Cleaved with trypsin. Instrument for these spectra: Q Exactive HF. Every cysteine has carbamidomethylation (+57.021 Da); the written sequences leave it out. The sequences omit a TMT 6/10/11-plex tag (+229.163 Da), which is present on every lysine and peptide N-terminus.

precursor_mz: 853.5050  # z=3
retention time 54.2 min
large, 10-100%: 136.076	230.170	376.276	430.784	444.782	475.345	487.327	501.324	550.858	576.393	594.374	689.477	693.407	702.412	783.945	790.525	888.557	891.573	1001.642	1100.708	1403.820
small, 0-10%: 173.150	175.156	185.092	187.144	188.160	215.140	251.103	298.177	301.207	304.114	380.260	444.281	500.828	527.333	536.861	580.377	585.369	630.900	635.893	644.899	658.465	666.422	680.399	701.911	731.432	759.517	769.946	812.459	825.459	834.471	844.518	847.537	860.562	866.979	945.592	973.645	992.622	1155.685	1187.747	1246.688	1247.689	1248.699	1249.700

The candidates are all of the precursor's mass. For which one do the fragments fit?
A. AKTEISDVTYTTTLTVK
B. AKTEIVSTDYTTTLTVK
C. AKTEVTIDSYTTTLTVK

B - AKTEIVSTDYTTTLTVK.

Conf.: high, 99%
Fragment annotation: y1 376.276 | y2 475.345 | y3 576.393 | y4 689.477 | y5 790.525 | y6 891.573 | y7 992.622 | y8 1155.685 | b1 301.207 | b2 658.465 | b3 759.517 | b3²⁺ 380.260 | b4 888.557 | b4²⁺ 444.782 | b5 1001.642 | b5²⁺ 501.324 | b6 1100.708 | b6²⁺ 550.858 | b7 1187.747 | b7²⁺ 594.374 | b8²⁺ 644.899 | b9 1403.820 | b9²⁺ 702.412 | b10²⁺ 783.945 | b11²⁺ 834.471 | b7-H2O²⁺ 585.369 | b8-H2O²⁺ 635.893 | b9-H2O²⁺ 693.407 | b11-H2O²⁺ 825.459 | a4 860.562 | a5 973.645 | internal TL-CO 187.144 | internal TL 215.140 | internal STD 304.114 | Y immonium 136.076 | cleaved tag 230.170